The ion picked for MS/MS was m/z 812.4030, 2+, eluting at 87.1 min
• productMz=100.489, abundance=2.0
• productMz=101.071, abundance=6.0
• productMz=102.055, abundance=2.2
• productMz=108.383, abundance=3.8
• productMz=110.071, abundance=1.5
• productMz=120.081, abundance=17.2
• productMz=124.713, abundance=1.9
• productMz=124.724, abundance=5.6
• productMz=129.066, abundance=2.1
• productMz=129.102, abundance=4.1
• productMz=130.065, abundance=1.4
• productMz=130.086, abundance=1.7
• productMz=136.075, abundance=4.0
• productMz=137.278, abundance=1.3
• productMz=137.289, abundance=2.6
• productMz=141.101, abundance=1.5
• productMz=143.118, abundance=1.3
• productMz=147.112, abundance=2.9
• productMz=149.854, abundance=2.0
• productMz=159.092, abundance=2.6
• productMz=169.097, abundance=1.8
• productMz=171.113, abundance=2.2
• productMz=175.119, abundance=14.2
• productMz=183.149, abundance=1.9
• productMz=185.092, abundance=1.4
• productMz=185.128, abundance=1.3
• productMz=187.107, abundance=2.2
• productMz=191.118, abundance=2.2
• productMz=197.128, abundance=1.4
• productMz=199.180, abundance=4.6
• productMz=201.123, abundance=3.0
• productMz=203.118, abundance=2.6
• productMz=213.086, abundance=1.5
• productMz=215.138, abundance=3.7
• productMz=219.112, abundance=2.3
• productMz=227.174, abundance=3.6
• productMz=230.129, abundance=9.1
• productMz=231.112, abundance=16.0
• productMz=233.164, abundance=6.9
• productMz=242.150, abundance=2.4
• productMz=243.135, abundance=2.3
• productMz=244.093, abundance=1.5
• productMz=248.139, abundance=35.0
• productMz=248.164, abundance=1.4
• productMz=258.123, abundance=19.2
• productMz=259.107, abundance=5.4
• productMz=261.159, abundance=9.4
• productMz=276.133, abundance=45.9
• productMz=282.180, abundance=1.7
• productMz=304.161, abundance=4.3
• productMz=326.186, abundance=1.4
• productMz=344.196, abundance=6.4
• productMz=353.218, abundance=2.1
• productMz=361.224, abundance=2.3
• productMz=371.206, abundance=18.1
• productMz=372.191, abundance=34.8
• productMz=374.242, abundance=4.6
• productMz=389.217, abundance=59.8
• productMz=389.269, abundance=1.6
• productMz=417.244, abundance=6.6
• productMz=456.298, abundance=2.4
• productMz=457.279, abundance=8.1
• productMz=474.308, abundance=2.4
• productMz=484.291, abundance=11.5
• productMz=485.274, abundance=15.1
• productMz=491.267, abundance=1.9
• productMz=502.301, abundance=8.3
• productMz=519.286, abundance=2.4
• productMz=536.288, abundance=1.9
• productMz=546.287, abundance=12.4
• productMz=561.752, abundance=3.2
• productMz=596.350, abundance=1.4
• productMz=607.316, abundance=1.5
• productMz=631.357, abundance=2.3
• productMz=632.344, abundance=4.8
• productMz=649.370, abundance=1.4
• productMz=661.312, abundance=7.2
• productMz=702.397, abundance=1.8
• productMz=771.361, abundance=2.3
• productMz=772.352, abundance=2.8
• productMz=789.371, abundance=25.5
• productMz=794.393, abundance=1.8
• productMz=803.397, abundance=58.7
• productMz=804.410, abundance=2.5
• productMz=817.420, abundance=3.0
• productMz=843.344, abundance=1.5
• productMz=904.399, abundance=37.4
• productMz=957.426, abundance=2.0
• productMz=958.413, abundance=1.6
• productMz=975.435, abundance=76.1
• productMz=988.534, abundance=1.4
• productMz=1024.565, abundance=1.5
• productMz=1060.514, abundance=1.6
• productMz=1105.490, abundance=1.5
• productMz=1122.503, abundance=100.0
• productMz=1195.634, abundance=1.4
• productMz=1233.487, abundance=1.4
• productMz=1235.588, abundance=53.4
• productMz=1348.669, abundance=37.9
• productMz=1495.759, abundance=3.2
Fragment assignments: 175.119 is y1 +R, 304.161 is y2 +E, 417.244 is y3 +L, 546.287 is y4 +E, 661.312 is y5 +D, 789.371 is y6 +Q, 904.399 is y7 +D, 975.435 is y8 +A, 1122.503 is y9 +F, 561.752 is y9 2+, 1235.588 is y10 +L, 1348.669 is y11 +L, 276.133 is b2 +QF, 389.217 is b3 +L, 502.301 is b4 +L, 649.370 is b5 +F, 771.361 is y6-H2O, 772.352 is y6-NH3, 957.426 is y8-H2O, 958.413 is y8-NH3, 258.123 is b2-H2O, 259.107 is b2-NH3, 371.206 is b3-H2O, 372.191 is b3-NH3, 484.291 is b4-H2O, 485.274 is b4-NH3, 631.357 is b5-H2O, 632.344 is b5-NH3, 702.397 is b6-H2O, 817.420 is b7-H2O, 1060.514 is b9-H2O, 101.071 is a1, 248.139 is a2, 361.224 is a3, 474.308 is a4, 803.397 is parent-H2O 2+, 191.118 is int FA-CO, 199.180 is int LL-CO, 215.138 is int EL-CO, 219.112 is int FA, 227.174 is int LL, 233.164 is int FL-CO, 243.135 is int EL, 244.093 is int DQ, 261.159 is int FL, 374.242 is int FLL, 102.055 is imm E, 120.081 is imm F
Best hit: QFLLFADQDELER
Match confidence: firm, 99%
PTMs: none | Molecular formula: C73H110N18O24 | Theoretical neutral mass: 1622.7940 Da | Error: -1.6 ppm | Bond coverage: 11 of 12 | Stretches of unproven order: Q1-F2

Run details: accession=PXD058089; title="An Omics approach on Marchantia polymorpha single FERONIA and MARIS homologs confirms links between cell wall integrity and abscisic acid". Origin (species): Marchantia polymorpha. Sample details: run type: fraction series; material: thallus with rhizoids; pooled conditions: Tak-1, Tak-2, Mpfer-1, Mpmri-1; extract: strong cation exchange fractionation; fraction: SCX fraction 7. The protease used was trypsin. Note that the data were acquired on Q Exactive Plus with HCD fragmentation.